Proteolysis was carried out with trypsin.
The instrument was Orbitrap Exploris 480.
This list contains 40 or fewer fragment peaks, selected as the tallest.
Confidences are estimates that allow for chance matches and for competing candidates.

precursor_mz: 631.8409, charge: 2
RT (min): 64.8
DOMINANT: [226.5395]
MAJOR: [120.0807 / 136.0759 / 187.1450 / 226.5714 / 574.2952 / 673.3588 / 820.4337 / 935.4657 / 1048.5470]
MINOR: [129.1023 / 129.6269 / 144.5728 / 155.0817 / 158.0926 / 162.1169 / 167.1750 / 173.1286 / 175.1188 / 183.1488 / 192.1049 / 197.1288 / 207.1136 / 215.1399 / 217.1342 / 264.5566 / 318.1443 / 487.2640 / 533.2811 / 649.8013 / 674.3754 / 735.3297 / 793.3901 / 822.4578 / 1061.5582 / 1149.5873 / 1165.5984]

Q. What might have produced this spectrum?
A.
1) ITLDFVSPSGAR - almost certain

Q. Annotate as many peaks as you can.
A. 120.0807 [imm. F], 158.0926 [y1-NH3], 175.1188 [y1], 187.1450 [a2], 197.1288 [b2-H2O], 215.1399 [b2], 487.2640 [y5], 574.2952 [y6], 673.3588 [y7], 820.4337 [y8], 935.4657 [y9], 1048.5470 [y10], 1149.5873 [y11]

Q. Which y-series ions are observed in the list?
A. y1, y5, y6, y7, y8, y9, y10 and y11.